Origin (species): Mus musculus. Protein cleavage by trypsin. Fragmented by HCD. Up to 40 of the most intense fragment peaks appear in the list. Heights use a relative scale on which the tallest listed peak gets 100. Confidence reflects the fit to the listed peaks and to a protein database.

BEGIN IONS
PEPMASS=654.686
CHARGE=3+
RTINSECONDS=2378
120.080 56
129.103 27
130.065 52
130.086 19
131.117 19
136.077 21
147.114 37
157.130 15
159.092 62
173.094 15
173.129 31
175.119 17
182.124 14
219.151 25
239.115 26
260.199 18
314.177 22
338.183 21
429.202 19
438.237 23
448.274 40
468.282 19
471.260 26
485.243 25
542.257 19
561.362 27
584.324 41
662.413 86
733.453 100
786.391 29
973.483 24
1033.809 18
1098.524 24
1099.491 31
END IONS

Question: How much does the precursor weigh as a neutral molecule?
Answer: The calculation (m/z − 1.00728) × 3 returns 1961.036 Da.

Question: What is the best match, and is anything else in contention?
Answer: FVTHVSDWGSLATISTIK
Estimated confidence: high

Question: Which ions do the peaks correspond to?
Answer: [(147.114, "y_1"), (260.199, "y_2"), (448.274, "y_4"), (561.362, "y_5"), (662.413, "y_6"), (733.453, "y_7"), (584.324, "b_5"), (786.391, "b_7"), (129.103, "y_1-H2O"), (130.086, "y_1-NH3"), (1098.524, "b_10-H2O"), (219.151, "a_2"), (173.094, "int. AT"), (239.115, "int. TH"), (338.183, "int. VTH"), (120.080, "immonium F"), (159.092, "immonium W")]